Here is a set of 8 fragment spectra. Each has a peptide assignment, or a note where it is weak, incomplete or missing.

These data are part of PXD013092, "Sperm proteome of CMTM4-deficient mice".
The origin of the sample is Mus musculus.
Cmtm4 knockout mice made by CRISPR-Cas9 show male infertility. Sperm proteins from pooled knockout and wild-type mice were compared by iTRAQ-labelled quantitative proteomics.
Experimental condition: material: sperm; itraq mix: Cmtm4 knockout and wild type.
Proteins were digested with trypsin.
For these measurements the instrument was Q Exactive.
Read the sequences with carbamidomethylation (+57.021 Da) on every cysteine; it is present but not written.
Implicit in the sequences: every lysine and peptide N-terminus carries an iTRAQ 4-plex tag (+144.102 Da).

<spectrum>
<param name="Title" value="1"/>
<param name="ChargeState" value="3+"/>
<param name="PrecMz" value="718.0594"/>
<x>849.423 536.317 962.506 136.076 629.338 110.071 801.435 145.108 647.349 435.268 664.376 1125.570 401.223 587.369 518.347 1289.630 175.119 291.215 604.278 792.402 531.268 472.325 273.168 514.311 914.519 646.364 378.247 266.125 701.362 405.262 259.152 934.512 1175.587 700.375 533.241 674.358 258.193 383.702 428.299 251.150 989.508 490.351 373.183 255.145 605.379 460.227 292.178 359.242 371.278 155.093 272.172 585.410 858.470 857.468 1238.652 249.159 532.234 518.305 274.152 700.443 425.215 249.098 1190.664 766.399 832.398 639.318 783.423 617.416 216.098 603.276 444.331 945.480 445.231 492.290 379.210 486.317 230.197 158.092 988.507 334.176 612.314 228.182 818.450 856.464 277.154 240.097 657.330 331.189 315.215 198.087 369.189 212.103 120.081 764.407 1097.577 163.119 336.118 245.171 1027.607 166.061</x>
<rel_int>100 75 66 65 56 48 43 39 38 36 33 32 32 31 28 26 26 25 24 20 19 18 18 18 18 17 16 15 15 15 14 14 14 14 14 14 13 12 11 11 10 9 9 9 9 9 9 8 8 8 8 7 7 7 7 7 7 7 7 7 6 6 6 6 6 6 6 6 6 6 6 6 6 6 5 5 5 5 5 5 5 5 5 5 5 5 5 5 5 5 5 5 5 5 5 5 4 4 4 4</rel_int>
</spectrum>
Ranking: {"QQLDYGIYIIHQTGSK": 0.99}
Matched intensity: 62%
Ion assignments:
- 110.071: H immonium
- 136.076: Y immonium
- 145.108: intact tag
- 245.171: a1
- 249.159: internal IY-CO
- 251.150: internal IH
- 266.125: internal HQ
- 273.168: b1
- 277.154: internal IY
- 291.215: y1
- 334.176: internal YGI
- 336.118: internal DYG
- 378.247: y2
- 379.210: internal IHQ
- 401.223: b2
- 435.268: y3
- 486.317: a3
- 492.290: internal IIHQ
- 514.311: b3
- 518.305: y4-H2O
- 536.317: y4
- 612.314: b4-NH3
- 629.338: b4
- 646.364: y5-H2O
- 647.349: y5-NH3
- 664.376: y5
- 764.407: a5
- 783.423: y6-H2O
- 792.402: b5
- 801.435: y6
- 832.398: b6-NH3
- 849.423: b6
- 914.519: y7
- 934.512: a7
- 945.480: b7-NH3
- 962.506: b7
- 1027.607: y8
- 1097.577: a8
- 1125.570: b8
- 1190.664: y9
- 1238.652: b9

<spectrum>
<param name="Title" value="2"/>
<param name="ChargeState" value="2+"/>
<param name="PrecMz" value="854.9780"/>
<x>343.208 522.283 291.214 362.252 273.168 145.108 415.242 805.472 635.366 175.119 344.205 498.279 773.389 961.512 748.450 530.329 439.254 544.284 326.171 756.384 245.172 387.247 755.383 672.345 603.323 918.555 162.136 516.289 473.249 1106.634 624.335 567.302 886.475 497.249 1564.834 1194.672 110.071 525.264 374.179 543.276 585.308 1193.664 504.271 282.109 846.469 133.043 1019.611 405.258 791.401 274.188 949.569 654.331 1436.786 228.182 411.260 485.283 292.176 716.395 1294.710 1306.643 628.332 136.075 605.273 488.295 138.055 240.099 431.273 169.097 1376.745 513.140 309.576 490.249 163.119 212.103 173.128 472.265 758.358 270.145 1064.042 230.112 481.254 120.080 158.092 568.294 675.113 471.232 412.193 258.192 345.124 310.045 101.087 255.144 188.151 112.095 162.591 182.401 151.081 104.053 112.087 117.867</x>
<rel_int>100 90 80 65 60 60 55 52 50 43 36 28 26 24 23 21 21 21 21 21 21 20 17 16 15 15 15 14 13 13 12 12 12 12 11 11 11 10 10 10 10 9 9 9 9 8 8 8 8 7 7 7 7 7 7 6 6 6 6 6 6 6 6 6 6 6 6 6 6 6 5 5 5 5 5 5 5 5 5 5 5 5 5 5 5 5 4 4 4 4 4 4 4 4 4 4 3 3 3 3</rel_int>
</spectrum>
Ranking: {"QAATSSTIGLLCAK": 0.99}
Matched intensity: 58%
Ion assignments:
- 133.043: C(cam) immonium
- 145.108: intact tag
- 245.172: a1
- 273.168: b1
- 274.188: y1-NH3
- 291.214: y1
- 344.205: b2
- 362.252: y2
- 387.247: a3
- 415.242: b3
- 488.295: a4
- 498.279: b4-H2O
- 504.271: y3-H2O
- 516.289: b4
- 522.283: y3
- 585.308: b5-H2O
- 603.323: b5
- 635.366: y4
- 672.345: b6-H2O
- 748.450: y5
- 773.389: b7-H2O
- 791.401: b7
- 805.472: y6
- 846.469: p-NH3(2+)
- 886.475: b8-H2O
- 918.555: y7
- 961.512: b9
- 1019.611: y8
- 1106.634: y9
- 1193.664: y10
- 1194.672: y10 iso1
- 1294.710: y11
- 1436.786: y13

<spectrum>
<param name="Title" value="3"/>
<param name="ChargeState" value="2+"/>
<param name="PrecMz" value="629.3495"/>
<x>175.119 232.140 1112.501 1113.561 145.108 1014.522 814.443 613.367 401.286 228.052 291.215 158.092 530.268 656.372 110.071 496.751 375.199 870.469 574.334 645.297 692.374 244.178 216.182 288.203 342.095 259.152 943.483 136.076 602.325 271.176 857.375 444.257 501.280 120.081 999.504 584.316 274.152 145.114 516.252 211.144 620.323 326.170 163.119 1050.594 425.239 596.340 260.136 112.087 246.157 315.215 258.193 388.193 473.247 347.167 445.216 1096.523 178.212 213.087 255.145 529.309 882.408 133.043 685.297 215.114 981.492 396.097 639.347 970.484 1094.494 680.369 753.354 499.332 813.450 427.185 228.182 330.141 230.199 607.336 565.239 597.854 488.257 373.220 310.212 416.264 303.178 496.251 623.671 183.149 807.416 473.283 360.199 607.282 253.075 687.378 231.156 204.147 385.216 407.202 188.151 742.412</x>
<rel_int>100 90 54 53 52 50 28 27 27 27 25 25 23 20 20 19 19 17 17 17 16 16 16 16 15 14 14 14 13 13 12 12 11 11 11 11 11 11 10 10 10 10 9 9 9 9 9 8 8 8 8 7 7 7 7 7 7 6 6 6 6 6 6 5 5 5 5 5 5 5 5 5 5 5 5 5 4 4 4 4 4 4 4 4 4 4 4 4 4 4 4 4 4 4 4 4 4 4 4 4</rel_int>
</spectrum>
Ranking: {"VAEGTPLVDGR": 0.99}
Matched intensity: 41%
Ion assignments:
- 112.087: R-NH3 immonium
- 145.108: intact tag
- 158.092: y1-NH3
- 175.119: y1
- 215.114: y2-NH3
- 216.182: a1
- 232.140: y2
- 244.178: b1
- 310.212: internal PLV
- 315.215: b2
- 330.141: y3-NH3
- 347.167: y3
- 416.264: a3
- 425.239: internal PLVD
- 444.257: b3
- 473.283: a4
- 501.280: b4
- 574.334: a5
- 584.316: b5-H2O
- 602.325: b5
- 639.347: y6-NH3
- 656.372: y6
- 814.443: y8
- 943.483: y9
- 1014.522: y10

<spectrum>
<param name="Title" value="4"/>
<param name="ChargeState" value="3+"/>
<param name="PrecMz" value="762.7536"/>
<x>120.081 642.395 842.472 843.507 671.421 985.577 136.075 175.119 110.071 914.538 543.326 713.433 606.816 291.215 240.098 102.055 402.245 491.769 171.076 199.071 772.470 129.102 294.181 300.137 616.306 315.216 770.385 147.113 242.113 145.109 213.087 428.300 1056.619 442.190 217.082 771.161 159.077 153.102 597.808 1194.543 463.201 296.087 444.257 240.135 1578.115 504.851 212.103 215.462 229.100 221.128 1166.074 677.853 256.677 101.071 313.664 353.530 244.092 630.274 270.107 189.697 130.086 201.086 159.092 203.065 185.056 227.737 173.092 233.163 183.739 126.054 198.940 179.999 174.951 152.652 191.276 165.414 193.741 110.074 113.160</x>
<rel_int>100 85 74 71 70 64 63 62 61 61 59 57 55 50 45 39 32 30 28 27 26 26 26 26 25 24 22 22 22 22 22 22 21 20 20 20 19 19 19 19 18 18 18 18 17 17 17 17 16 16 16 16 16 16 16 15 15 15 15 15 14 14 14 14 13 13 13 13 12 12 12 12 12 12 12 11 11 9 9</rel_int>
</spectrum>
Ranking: {"AVLDVAETGTEAAAATGVIGGIR": 0.99}
Matched intensity: 37%
Ion assignments:
- 102.055: E immonium
- 145.109: intact tag
- 175.119: y1
- 315.216: b2
- 402.245: y4
- 428.300: b3
- 543.326: b4
- 642.395: b5
- 671.421: y7
- 713.433: b6
- 772.470: y8
- 842.472: b7
- 843.507: y9
- 914.538: y10
- 985.577: y11
- 1056.619: y12

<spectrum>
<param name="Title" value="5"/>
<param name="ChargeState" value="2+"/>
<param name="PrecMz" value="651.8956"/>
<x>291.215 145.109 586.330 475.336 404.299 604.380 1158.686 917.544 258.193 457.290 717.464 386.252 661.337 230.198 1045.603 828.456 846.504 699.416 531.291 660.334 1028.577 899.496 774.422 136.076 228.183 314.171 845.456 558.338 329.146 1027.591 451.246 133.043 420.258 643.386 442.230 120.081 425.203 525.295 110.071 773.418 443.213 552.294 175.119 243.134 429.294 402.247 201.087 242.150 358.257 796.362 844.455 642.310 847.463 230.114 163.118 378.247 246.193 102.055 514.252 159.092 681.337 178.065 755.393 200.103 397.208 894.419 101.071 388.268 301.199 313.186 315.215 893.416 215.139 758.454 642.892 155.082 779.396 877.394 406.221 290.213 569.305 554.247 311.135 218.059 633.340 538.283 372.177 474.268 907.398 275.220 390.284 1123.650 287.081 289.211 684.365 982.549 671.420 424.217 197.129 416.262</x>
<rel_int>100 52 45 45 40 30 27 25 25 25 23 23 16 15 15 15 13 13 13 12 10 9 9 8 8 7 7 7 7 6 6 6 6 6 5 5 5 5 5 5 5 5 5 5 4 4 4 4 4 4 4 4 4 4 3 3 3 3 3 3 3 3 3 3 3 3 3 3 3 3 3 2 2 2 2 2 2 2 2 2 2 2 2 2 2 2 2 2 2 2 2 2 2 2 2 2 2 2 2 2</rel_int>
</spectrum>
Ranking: {"LQAEIEALK": 0.99}
Matched intensity: 69%
Ion assignments:
- 101.071: Q immonium
- 102.055: E immonium
- 145.109: intact tag
- 200.103: internal QA
- 201.087: internal AE
- 215.139: internal EI-CO
- 230.198: a1
- 243.134: internal EI
- 258.193: b1
- 291.215: y1
- 311.135: internal QAE-H2O
- 314.171: internal AEI
- 329.146: internal QAE
- 358.257: a2
- 372.177: internal EIE
- 386.252: b2
- 404.299: y2
- 429.294: a3
- 442.230: internal QAEI
- 443.213: internal AEIE
- 457.290: b3
- 475.336: y3
- 558.338: a4
- 569.305: b4-NH3
- 586.330: b4
- 604.380: y4
- 642.892: p-H2O(2+)
- 643.386: p-NH3(2+)
- 671.420: a5
- 699.416: b5
- 717.464: y5
- 828.456: b6
- 846.504: y6
- 899.496: b7
- 917.544: y7
- 1027.591: y8-H2O
- 1028.577: y8-NH3
- 1045.603: y8

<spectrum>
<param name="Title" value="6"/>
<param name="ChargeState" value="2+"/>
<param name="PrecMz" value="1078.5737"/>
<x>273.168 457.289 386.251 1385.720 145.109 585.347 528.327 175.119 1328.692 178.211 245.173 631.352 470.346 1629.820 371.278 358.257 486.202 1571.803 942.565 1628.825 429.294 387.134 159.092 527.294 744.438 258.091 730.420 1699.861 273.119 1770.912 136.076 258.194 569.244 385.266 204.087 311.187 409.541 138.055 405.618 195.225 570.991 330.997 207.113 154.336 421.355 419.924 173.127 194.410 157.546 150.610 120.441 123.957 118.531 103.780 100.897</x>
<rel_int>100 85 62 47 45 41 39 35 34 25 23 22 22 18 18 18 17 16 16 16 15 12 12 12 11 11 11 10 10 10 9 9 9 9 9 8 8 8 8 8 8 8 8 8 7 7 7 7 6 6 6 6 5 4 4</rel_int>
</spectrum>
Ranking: {"QLAAGWGPCEVLVSNALAR": 0.99}
Matched intensity: 74%
Ion assignments:
- 145.109: intact tag
- 159.092: W immonium
- 175.119: y1
- 245.173: a1
- 258.091: internal PC
- 273.119: internal SNA
- 273.168: b1
- 358.257: a2
- 386.251: b2
- 387.134: internal PCE
- 429.294: a3
- 457.289: b3
- 486.202: internal PCEV
- 527.294: y5-NH3
- 528.327: b4
- 585.347: b5
- 631.352: y6
- 730.420: y7
- 942.565: y9
- 1328.692: y12
- 1385.720: y13
- 1571.803: y14
- 1628.825: y15
- 1629.820: y15 iso1
- 1699.861: y16
- 1770.912: y17

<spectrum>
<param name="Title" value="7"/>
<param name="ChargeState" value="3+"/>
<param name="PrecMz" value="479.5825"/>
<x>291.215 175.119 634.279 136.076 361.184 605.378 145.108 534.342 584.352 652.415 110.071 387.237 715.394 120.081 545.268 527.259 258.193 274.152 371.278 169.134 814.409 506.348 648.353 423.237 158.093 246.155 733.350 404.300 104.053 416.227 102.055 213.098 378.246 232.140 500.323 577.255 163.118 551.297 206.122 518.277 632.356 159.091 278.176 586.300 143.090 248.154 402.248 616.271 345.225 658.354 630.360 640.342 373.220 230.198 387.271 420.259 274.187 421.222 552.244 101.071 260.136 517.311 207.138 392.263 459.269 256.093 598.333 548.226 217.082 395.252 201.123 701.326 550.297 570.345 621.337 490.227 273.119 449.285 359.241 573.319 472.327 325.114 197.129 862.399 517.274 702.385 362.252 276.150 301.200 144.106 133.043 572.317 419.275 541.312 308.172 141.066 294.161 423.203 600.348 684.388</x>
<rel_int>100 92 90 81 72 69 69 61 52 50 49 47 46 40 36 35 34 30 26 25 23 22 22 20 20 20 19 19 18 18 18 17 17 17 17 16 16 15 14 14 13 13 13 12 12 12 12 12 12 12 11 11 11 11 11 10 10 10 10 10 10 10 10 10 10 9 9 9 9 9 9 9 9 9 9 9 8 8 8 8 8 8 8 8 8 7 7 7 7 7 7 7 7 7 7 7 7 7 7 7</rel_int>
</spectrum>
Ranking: {"TDPSIM(ox)GGMIVR": 0.65, "TDPSIMGGM(ox)IVR": 0.35}
Ion assignments, assuming the first:
- 104.053: M immonium
- 145.108: intact tag
- 158.093: y1-NH3
- 175.119: y1
- 246.155: b1
- 274.187: y2
- 361.184: b2
- 387.271: y3
- 517.274: a4
- 527.259: b4-H2O
- 545.268: b4
- 630.360: a5
- 632.356: y6
- 640.342: b5-H2O
- 658.354: b5
- 715.394: y7-CH4SO

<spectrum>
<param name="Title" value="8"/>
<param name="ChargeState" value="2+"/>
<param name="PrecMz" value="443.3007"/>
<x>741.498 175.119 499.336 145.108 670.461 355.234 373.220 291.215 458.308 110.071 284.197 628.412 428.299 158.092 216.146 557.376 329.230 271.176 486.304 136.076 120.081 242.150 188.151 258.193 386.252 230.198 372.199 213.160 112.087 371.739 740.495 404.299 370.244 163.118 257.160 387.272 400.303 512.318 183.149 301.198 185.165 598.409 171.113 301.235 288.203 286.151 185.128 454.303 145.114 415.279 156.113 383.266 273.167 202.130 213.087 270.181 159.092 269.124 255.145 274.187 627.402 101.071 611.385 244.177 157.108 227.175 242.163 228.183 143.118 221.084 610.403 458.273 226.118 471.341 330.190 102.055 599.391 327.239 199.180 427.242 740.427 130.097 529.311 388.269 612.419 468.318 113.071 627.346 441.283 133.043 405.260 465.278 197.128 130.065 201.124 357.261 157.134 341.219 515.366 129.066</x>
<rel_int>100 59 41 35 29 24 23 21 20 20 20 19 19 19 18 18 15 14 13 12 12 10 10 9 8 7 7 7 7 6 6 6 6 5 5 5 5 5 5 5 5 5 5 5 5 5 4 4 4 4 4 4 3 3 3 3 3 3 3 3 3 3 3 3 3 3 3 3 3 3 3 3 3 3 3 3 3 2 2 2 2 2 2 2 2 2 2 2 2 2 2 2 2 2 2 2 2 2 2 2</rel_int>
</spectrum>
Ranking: {"ALVAVLR": 0.90}
Matched intensity: 43%
Ion assignments:
- 112.087: R-NH3 immonium
- 145.108: intact tag
- 157.108: y1-H2O
- 158.092: y1-NH3
- 175.119: y1
- 188.151: a1
- 216.146: b1
- 270.181: internal VAV
- 271.176: y2-NH3
- 284.197: internal LVA
- 288.203: y2
- 301.235: a2
- 329.230: b2
- 370.244: y3-NH3
- 383.266: internal LVAV
- 387.272: y3
- 400.303: a3
- 428.299: b3
- 441.283: y4-NH3
- 458.308: y4
- 471.341: a4
- 499.336: b4
- 557.376: y5
- 598.409: b5
- 670.461: y6